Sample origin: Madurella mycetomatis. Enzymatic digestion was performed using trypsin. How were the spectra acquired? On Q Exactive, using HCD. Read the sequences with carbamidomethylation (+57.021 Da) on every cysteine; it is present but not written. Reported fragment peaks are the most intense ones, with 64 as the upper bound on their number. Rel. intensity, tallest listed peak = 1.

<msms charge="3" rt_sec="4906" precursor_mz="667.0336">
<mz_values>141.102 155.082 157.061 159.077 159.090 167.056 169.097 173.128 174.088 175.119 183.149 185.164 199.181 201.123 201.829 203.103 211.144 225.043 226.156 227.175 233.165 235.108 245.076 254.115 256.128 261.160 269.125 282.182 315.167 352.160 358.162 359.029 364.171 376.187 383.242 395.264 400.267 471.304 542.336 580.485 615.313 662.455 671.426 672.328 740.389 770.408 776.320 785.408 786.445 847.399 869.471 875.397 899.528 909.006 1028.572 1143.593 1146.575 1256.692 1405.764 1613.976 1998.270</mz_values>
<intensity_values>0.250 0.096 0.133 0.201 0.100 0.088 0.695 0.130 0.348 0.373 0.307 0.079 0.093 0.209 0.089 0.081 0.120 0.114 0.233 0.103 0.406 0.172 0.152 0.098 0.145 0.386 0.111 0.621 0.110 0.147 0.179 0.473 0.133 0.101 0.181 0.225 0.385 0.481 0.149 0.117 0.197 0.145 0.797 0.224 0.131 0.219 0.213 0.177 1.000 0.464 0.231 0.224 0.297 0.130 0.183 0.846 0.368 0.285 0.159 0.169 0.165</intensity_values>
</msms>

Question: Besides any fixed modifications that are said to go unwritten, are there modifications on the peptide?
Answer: No, nothing to report.

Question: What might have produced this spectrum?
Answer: {"NSPAIIFIDEIDSIAPKR": 0.99}

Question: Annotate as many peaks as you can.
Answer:
ion	m/z
y1	175.119
y3	400.267
y4	471.304
y6	671.426
y7	786.445
y8	899.528
y9	1028.572
y10	1143.593
y11	1256.692
y3-NH3	383.242
b4-H2O	352.160
a2	174.088
internal-SPA	256.128
internal-PAI	282.182
internal-IDE	358.162
internal-FID	376.187
internal-PAII	395.264
internal-PAIIF	542.336

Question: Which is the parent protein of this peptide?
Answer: Cell division control protein 48 (MMYC01_207717, A0A175VYV0), residues 316 to 333.

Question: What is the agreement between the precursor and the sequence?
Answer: m/z calculated: 667.0335. Resulting error: +0.2 ppm.

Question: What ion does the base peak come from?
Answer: m/z 786.445 is identified as y7, representing the last 7 residues (DSIAPKR), charge 1+.

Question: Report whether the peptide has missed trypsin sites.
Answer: 1, located after K17.